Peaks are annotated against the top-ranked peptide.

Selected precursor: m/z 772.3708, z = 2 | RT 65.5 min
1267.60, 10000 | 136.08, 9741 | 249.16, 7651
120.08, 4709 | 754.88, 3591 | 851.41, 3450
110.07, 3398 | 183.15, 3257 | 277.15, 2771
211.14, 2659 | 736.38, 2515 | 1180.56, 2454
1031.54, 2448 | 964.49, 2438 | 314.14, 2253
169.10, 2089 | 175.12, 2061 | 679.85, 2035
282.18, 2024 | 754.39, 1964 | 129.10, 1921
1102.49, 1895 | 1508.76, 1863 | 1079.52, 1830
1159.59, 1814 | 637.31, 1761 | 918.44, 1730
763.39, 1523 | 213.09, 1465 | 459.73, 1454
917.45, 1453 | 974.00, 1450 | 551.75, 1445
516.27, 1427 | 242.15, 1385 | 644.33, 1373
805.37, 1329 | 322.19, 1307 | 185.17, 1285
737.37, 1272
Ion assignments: 120.08 (F immonium) | 136.08 (Y immonium) | 175.12 (y(1)) | 249.16 (a(2)) | 277.15 (b(2)) | 322.19 (y(2)) | 637.31 (y(4)) | 736.38 (y(5)) | 851.41 (y(6)) | 964.49 (y(7)) | 1079.52 (y(8)) | 1180.56 (y(9)) | 1267.60 (y(10))
Assignment: YLSTDIDVWEFR (confident)
Precursor error: -5.4 ppm
Intensity explained: 50%
Backbone bonds with an ion: 9 of 11
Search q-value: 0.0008
Cleavage: one end was not made by the enzyme
Order not fixed by the main ion series: Y1-L2, W9-E10

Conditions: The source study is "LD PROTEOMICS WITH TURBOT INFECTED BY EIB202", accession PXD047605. Species of origin: Scophthalmus maximus. Experimental condition: material: liver lipid droplets; time: 48 hours post-injection; treatment: PBS injection (control). Digestion enzyme: trypsin. MS instrument: Q Exactive HF | fragmentation: HCD.